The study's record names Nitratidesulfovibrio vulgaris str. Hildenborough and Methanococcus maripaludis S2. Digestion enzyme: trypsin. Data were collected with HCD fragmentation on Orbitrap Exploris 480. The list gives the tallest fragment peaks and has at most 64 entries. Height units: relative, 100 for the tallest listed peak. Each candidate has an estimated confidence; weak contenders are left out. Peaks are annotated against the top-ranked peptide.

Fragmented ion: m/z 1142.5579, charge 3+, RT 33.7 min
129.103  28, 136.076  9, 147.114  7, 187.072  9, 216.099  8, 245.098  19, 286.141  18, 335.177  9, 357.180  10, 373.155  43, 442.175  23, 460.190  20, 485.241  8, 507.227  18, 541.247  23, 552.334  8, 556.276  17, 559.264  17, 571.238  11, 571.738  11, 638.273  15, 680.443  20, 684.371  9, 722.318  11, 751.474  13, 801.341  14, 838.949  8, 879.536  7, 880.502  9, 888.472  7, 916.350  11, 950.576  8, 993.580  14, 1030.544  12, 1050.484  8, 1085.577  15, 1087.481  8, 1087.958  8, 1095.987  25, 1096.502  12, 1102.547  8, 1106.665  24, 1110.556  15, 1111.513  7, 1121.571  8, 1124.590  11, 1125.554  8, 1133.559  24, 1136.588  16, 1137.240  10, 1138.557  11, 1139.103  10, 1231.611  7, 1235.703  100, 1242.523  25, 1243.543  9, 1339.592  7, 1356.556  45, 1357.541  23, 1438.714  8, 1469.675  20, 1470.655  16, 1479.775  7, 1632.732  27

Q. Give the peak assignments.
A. y1 = 147.114, y3 = 335.177, y5 = 507.227, y6 = 638.273, y7 = 801.341, y8 = 916.350, y10++ = 571.238, y11 = 1242.523, y12 = 1356.556, y13 = 1469.675, y14 = 1632.732, y19++ = 1095.987, b2 = 187.072, b3 = 286.141, b4 = 357.180, b5 = 485.241, b6 = 556.276, b7 = 684.371, b9 = 880.502, b10 = 993.580, b11 = 1106.665, b12 = 1235.703, b14 = 1479.775, y1-H2O = 129.103, y19-NH3++ = 1087.481, b16-H2O++ = 838.949, b17-H2O++ = 888.472, int QS = 216.099, int PM(ox) = 245.098, int PM(ox)Q = 373.155, int PM(ox)QS = 460.190, int PM(ox)QSVY = 722.318, imm. Y = 136.076, y10++ iso1 = 571.738

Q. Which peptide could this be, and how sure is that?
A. DAVAQAKPVLLEPM(ox)QSVYINTPQDYMGDGMK (prob. 99%)

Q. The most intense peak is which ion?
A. m/z 1235.703 is assigned as b12, that is, the first 12 residues (DAVAQAKPVLLE), charge 1+.